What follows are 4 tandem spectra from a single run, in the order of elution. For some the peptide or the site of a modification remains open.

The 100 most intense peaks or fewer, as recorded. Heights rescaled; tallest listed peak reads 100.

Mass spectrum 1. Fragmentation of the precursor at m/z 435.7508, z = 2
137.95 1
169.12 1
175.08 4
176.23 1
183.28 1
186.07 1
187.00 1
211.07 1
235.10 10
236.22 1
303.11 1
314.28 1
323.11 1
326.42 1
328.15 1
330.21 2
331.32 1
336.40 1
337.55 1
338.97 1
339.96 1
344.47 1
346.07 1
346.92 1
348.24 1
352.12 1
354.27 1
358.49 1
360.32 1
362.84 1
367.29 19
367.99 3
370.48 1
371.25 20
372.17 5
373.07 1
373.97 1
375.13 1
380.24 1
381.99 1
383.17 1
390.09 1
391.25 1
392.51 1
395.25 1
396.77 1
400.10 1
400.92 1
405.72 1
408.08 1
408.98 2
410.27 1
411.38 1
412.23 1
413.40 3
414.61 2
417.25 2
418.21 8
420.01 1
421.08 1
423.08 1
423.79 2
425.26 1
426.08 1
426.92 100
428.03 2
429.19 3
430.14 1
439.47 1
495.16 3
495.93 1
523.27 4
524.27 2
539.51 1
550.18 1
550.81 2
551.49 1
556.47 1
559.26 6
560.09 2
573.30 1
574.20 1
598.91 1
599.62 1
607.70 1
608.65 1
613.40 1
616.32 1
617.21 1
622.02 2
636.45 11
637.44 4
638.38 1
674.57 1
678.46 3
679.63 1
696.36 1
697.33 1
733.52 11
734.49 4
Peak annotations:
  175.08 y1 +R
  523.27 y4 +YGK
  636.45 y5 +L
  733.52 y6 +P
  367.29 y6²⁺
  235.10 b2 +HP
  330.21 b3-H2O
  678.46 b6-H2O
  426.92 p-H2O²⁺
  524.27 y4 13C
  637.44 y5 13C
  679.63 b6-H2O 13C
  734.49 y6 13C
Top candidate: HPLYGKR [70%]

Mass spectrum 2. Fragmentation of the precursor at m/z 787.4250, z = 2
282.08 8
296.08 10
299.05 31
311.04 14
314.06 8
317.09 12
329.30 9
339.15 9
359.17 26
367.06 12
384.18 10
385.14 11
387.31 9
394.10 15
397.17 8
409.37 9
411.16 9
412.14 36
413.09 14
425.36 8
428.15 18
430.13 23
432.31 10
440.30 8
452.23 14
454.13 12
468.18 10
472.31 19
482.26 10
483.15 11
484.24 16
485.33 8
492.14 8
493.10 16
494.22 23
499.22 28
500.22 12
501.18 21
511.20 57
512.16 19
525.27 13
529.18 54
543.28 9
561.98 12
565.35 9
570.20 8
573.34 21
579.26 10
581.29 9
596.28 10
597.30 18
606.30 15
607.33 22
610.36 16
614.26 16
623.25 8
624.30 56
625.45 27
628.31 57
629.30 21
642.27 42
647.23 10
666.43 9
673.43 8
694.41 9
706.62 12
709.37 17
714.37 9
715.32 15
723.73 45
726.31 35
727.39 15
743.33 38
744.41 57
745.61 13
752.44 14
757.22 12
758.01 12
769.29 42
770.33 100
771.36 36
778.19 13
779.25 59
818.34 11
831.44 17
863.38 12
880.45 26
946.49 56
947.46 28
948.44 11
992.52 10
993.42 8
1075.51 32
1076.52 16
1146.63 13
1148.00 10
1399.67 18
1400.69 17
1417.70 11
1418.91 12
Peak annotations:
  428.15 y3 +PRR
  499.22 y4 +A
  628.31 y5 +E
  743.33 y6 +D
  880.45 y7 +H
  561.98 y9²⁺ +IE
  723.73 y12²⁺ +PLL
  339.15 b4
  452.23 b5 +L
  565.35 b6 +I
  694.41 b7 +E
  831.44 b8 +H
  946.49 b9 +D
  1075.51 b10 +E
  1146.63 b11 +A
  1399.67 b13 +PR
  314.06 y2-NH3
  482.26 y4-NH3
  726.31 y6-NH3
  863.38 y7-NH3
  779.25 p-NH3²⁺
  500.22 y4 13C
  629.30 y5 13C
  727.39 y6-NH3 13C
  947.46 b9 13C
  1076.52 b10 13C
  1400.69 b13 13C
Top candidate: GAPLLIEHDEAPRR [99%]
PTMs: none; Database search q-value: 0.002; From protein: acetyl-CoA C-acetyltransferase (HNR31_001210, A0A7V9Z5R7); Protein's organism: Thermaerobacillus caldiproteolyticus

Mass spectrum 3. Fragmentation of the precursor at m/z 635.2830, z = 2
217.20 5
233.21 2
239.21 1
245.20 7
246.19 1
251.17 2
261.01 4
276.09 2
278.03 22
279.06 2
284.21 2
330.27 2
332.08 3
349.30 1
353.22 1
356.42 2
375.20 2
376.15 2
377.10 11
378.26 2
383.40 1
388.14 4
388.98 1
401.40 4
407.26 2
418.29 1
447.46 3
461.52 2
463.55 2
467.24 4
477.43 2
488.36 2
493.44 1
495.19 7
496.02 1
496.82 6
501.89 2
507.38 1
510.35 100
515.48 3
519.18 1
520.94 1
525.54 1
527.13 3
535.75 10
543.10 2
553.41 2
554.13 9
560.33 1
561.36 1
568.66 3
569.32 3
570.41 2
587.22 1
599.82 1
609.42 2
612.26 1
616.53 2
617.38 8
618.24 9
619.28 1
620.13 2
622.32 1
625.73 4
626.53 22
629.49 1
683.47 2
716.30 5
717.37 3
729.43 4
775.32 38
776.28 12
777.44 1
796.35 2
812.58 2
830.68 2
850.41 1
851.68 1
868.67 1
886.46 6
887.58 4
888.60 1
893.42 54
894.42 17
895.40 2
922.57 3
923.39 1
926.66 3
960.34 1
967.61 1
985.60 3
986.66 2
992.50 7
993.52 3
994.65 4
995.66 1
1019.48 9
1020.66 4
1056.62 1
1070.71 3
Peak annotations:
  775.32 y6
  388.14 y6²⁺
  922.57 y7 +F
  1019.48 y8 +P
  510.35 y8²⁺
  554.13 y9²⁺ +S
  251.17 b2 +YS
  495.19 b4 +PF
  233.21 b2-H2O
  467.24 a4
  626.53 p-H2O²⁺
  496.02 b4 13C
  776.28 y6 13C
  923.39 y7 13C
  1020.66 y8 13C
Top candidate: YSPFPEEMNR [45%]

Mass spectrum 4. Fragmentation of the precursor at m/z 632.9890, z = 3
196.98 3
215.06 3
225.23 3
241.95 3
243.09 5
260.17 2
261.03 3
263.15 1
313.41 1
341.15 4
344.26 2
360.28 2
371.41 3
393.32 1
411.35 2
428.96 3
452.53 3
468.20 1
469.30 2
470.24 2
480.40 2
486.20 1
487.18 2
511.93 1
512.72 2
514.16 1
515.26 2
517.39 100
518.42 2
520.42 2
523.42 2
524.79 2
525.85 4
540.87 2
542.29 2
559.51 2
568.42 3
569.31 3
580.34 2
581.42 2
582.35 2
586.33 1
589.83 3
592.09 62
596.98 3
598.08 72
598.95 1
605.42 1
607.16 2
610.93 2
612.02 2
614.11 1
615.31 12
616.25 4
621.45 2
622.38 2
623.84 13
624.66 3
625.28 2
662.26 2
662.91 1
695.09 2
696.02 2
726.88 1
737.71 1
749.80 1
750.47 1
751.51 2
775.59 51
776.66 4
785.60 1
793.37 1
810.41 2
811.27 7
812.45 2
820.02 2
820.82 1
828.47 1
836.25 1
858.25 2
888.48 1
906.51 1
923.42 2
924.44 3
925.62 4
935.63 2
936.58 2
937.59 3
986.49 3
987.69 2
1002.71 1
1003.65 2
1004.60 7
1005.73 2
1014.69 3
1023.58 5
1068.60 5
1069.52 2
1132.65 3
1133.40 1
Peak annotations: no ion series assigned
Top candidate: none found

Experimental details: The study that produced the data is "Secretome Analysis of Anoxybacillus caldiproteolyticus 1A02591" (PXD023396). organism=Thermaerobacillus caldiproteolyticus. Secreted proteases of a thermophilic deep-sea hydrothermal vent bacterium were surveyed to understand its role in organic nitrogen degradation. The strain was grown in casein medium and the culture supernatant proteome was analysed in a single run. The sample: strain: 1A02591; material: culture supernatant (secretome); medium: casein medium (0.3% casein, 0.2% yeast extract, artificial seawater, pH 7.5); time: 12 h growth at 55°C; extract: TCA/acetone precipitated proteins, trypsin digest; genome: JAEILW000000000. Enzyme: trypsin. MS2 spectra: CID, acquired on LTQ Orbitrap Elite. Low-resolution MS/MS; allow 0.5 m/z on fragment masses.